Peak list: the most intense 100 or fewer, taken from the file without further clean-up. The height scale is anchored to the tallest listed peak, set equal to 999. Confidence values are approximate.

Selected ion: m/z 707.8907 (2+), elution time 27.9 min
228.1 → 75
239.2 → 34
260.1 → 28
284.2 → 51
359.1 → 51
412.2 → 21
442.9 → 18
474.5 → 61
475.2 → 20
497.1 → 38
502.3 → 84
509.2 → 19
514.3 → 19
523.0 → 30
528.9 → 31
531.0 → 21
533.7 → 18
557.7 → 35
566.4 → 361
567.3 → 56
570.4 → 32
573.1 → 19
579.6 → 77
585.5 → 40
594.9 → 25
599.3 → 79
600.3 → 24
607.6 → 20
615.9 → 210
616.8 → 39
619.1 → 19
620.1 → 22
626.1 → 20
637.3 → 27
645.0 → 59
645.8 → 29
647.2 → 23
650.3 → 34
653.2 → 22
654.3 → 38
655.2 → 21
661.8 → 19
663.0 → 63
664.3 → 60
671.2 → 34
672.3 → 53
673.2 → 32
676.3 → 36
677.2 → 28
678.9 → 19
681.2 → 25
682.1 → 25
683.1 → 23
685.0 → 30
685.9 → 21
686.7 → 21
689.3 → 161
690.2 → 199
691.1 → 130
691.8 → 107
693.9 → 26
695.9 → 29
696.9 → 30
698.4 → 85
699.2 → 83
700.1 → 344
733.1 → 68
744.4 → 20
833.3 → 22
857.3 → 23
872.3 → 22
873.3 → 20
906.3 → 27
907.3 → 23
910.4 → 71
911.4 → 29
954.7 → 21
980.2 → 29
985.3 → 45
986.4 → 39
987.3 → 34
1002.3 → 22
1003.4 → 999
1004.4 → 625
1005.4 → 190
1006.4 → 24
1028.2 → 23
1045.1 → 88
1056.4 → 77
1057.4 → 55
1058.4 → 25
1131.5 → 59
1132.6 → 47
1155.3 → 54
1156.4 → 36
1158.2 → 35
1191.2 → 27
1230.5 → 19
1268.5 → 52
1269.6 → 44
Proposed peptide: AIVKPGC[Carbamidomethyl]SQDVLK
ID confidence: 99%
Mods: carbamidomethylation on C7
Calculated monoisotopic mass: 1413.7650 Da
Mass error: +1.3 ppm
Share of listed intensity explained: 45%
Bond coverage: 8 of 12
Residues whose order the peaks leave open: A1-I2, G6-C7, S8-D10
Explained peaks: y2 = 260.1, b3 = 284.2, y3 = 359.1, b4 = 412.2, y9^2+ = 502.3, b6 or y10^2+ = 566.4, y11^2+ = 615.9, y6 = 689.3, y8 = 906.3, y9 = 1003.4, y9 M+1 = 1004.4, b10 = 1056.4, b10 M+1 = 1057.4, y10 = 1131.5, y10 M+1 = 1132.6, b12 = 1268.5, b12 M+1 = 1269.6

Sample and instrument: The enzyme used for digestion was trypsin. Fragment ions were generated by CID. Fragment masses are of low resolution, good to about 0.5 m/z.